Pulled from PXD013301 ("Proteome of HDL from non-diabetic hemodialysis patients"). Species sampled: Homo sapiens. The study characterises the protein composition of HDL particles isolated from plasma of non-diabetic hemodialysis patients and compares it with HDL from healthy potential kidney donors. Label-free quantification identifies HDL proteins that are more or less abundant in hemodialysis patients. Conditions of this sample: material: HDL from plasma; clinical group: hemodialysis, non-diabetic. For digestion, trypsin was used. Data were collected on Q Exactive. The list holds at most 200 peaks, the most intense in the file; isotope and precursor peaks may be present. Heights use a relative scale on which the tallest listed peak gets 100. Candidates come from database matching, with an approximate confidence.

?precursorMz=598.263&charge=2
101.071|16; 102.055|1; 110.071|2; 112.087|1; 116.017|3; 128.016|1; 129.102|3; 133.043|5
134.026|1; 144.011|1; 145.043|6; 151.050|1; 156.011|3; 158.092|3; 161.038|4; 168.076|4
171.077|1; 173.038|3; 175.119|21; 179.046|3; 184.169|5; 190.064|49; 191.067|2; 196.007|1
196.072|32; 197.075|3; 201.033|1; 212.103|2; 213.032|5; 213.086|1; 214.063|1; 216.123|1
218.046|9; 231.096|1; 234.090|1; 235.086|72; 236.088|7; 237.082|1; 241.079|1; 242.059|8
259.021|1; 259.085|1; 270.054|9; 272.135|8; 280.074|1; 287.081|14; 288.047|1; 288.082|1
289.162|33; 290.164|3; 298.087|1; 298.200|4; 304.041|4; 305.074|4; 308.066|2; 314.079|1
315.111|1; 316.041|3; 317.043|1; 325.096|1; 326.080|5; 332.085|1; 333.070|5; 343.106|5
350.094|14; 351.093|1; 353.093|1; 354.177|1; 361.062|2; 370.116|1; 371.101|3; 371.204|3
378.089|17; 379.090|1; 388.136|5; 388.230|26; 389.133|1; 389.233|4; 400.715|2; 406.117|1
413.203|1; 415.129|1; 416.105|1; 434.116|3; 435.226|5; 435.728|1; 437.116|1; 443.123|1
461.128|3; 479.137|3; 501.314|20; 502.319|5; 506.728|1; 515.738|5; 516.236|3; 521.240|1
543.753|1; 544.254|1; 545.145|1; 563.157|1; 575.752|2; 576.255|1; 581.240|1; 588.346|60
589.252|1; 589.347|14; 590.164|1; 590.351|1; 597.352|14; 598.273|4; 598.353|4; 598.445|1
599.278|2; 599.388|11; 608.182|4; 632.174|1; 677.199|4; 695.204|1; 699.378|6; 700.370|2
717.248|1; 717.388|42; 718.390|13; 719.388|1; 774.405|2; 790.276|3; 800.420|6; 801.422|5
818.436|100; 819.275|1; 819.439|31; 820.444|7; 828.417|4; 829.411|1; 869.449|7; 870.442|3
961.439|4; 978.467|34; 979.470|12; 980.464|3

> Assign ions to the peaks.
175.119: y1+
289.162: y2+
388.230: y3+
501.314: y4+
588.346: y5+
717.388: y6+
818.436: y7+
978.467: y8+
378.089: b2+
479.137: b3+
608.182: b4+
158.092: y1-NH3+
272.135: y2-NH3+
371.204: y3-NH3+
699.378: y6-H2O+
800.420: y7-H2O+
400.715: y7-H2O++
961.439: y8-NH3+
461.128: b3-H2O+
590.164: b4-H2O+
677.199: b5-H2O+
190.064: a1+
350.094: a2+
589.252: precursor-H2O++
213.086: internal TE-H2O
231.096: internal TE
102.055: imm E
112.087: imm R-NH3
133.043: imm C(cam)
191.067: a1+ 13C
290.164: y2+ 13C
379.090: b2+ 13C
389.233: y3+ 13C
502.319: y4+ 13C
589.347: y5+ 13C
590.351: y5+ 13C2
718.390: y6+ 13C
719.388: y6+ 13C2
801.422: y7-H2O+ 13C
819.439: y7+ 13C
820.444: y7+ 13C2
979.470: y8+ 13C

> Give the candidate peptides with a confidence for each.
(cam)-C(cam)C(cam)TESLVNR
How sure: 90%

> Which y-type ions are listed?
y1, y2, y3, y4, y5, y6, y7 and y8.